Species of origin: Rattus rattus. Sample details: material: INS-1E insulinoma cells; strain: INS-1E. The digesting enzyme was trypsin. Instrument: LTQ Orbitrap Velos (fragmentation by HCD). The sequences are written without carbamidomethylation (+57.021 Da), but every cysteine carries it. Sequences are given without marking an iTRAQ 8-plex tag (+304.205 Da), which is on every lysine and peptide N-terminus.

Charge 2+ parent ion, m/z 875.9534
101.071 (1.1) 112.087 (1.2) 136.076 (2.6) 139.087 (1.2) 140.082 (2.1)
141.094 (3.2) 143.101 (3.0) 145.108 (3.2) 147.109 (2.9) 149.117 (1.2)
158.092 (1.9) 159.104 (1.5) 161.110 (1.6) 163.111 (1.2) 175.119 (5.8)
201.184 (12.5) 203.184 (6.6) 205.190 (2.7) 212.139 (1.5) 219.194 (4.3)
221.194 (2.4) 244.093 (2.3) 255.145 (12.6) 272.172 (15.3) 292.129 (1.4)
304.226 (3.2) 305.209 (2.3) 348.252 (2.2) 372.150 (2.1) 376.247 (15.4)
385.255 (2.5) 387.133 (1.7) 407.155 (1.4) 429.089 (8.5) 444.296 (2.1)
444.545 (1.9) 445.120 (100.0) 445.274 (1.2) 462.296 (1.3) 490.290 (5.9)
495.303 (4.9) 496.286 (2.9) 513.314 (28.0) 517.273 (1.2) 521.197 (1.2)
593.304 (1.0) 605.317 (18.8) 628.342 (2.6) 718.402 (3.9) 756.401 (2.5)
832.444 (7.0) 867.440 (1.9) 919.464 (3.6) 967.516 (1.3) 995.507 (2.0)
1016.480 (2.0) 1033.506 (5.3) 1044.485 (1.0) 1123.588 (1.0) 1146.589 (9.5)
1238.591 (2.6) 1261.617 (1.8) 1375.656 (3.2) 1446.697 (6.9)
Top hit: ANDINYQDQIPR
How sure: 0.99
Modifications: only the fixed ones | Monoisotopic mass: 1749.8953 Da | Error: -1.7 ppm | Protein: Protein fem-1 homolog B (Fem1b, P0C6P7) | Residues: 607-618 | Order taken from the database: none
Assigned peaks:
175.119 → y1
272.172 → y2
385.255 → y3
513.314 → y4
628.342 → y5
756.401 → y6
919.464 → y7
1033.506 → y8
1146.589 → y9
1261.617 → y10
1375.656 → y11
376.247 → b1
490.290 → b2
605.317 → b3
718.402 → b4
832.444 → b5
995.507 → b6
1238.591 → b8
158.092 → y1-NH3
255.145 → y2-NH3
495.303 → y4-H2O
496.286 → y4-NH3
1016.480 → y8-NH3
348.252 → a1
462.296 → a2
967.516 → a6
867.440 → parent-NH3^2+
244.093 → internal QD
292.129 → internal YQ
372.150 → internal QDQ
407.155 → internal YQD
521.197 → internal NYQD
101.071 → imm Q
112.087 → imm R-NH3
136.076 → imm Y
305.209 → cleaved tag